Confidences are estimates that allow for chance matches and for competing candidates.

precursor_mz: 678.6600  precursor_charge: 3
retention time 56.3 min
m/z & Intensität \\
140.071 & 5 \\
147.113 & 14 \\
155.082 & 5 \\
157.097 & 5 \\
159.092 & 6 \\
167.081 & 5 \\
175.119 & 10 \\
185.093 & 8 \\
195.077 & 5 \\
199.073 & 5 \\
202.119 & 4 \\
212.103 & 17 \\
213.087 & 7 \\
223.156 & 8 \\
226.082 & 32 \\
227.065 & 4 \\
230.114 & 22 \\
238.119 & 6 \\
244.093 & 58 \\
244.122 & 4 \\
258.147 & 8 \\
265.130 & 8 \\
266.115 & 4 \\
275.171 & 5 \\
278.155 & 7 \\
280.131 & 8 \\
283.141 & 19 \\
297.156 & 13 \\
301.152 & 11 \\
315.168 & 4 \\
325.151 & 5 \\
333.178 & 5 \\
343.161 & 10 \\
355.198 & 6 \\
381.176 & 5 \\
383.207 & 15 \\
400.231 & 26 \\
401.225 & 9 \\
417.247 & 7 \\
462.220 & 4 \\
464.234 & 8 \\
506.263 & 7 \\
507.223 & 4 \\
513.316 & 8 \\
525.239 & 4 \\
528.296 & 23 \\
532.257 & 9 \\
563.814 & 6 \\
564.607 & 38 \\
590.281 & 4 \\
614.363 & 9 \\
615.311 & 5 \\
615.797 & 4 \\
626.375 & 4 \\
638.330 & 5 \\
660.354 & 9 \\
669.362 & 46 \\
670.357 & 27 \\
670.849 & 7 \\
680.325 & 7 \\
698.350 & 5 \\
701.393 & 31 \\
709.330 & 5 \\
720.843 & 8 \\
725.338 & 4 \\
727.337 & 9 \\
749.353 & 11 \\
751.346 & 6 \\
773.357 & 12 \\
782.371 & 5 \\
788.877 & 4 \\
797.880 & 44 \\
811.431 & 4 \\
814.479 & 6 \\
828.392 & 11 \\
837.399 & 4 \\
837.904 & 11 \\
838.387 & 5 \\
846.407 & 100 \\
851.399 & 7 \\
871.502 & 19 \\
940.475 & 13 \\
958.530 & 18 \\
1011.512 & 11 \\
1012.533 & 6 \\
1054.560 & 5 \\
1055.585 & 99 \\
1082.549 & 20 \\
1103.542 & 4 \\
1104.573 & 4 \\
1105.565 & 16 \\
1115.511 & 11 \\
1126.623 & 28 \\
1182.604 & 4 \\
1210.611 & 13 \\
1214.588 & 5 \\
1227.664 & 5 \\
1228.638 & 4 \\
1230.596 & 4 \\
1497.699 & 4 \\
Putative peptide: ENVPPGPEVC(pam)ITHQEGEK - moderate
Measured neutral mass: 2032.958 Da
Assigned peaks: 147.113 = y1; 333.178 = y3; 462.220 = y4; 590.281 = y5; 727.337 = y6; 828.392 = y7; 1115.511 = y9; 1214.588 = y10; 720.843 = y12^2; 1497.699 = y13; 749.353 = y13^2; 797.880 = y14^2; 846.407 = y15^2; 564.607 = y15^3; 244.093 = b2; 343.161 = b3; 851.399 = b15^2; 258.147 = y2-H2O; 709.330 = y6-H2O; 788.877 = y14-H2O^2; 837.399 = y15-H2O^2; 226.082 = b2-H2O; 227.065 = b2-NH3; 325.151 = b3-H2O; 315.168 = a3; 381.176 = internal PGPE

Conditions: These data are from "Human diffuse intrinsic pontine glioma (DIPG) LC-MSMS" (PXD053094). Origin (species): Homo sapiens. Experimental condition: material: anti-Flag immunoprecipitate from whole-cell lysate; extract: Flag affinity pull-down, SDS-PAGE gel bands. The sample was digested using trypsin. Instrument and fragmentation method: Q Exactive HF, HCD.